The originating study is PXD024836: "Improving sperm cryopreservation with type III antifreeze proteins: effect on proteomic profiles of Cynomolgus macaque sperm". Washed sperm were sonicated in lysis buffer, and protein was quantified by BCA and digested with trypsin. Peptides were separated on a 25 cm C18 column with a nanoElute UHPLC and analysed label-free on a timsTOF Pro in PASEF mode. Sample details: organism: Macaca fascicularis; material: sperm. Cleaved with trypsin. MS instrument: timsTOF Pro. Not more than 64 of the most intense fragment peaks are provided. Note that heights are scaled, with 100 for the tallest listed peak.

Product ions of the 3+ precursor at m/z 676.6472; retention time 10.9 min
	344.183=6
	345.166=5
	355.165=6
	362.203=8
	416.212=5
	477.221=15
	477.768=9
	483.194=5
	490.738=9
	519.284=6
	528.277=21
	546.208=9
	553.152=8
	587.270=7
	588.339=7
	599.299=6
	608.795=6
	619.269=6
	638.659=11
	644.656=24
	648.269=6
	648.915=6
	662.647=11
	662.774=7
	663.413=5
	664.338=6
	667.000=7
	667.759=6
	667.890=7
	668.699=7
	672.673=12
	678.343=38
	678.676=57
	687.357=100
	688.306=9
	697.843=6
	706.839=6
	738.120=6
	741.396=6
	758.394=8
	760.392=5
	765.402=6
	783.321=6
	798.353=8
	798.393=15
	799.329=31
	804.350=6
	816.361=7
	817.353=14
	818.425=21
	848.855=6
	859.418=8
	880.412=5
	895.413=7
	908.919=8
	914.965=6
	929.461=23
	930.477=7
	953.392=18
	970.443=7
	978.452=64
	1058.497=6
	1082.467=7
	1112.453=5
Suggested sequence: APGPSTC(cam)QK(carb)ENQPLDSQK
Probability: 0.25
Other contenders: (carb)-APGPSTC(cam)QKENQPLDSQK (0.15)
What each peak is (best match):
344.183 → y6++
345.166 → y3-NH3
362.203 → y3
477.221 → y4
662.774 → b12-NH3++
687.357 → y6
798.393 → y7-NH3
799.329 → b8
929.461 → y8
953.392 → b9-NH3
970.443 → b9
1058.497 → y9